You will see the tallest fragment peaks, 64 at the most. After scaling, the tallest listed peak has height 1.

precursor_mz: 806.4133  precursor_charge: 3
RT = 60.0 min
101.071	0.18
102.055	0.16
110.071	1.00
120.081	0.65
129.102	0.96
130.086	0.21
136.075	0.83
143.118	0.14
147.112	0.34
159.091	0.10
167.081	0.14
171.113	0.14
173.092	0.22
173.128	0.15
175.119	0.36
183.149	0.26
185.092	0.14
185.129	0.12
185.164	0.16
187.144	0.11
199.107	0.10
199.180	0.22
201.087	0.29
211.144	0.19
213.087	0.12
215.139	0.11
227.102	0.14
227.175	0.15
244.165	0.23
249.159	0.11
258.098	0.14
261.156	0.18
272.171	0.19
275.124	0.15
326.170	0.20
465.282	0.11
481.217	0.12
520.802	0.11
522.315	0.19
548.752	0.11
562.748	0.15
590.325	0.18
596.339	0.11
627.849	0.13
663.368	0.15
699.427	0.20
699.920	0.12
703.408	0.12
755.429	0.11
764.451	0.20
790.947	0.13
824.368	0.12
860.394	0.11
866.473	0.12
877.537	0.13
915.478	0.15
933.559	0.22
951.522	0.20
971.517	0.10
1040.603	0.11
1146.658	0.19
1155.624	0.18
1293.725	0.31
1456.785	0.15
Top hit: HHSDFLSHYFGGVAQTVLVFR (confidence 90%)
Molecular formula: C113H161N31O29
Theoretical neutral mass: 2416.2076 Da
Bond coverage: 7 of 20
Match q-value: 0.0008
Neutral mass: 2416.218 Da
Order not fixed by the main ion series: S3-S7, G11-V13, A14-F20
Annotated peaks: 101.071 is imm. Q, 110.071 is imm. H, 120.081 is imm. F, 136.075 is imm. Y, 175.119 is y1, 275.124 is b2, 481.217 is b8²⁺, 562.748 is b9²⁺, 824.368 is b7, 933.559 is y8, 1146.658 is y11, 1293.725 is y12, 1456.785 is y13

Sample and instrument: Peptides were produced with trypsin as the protease. Tandem mass spectra were obtained on Q Exactive HF-X.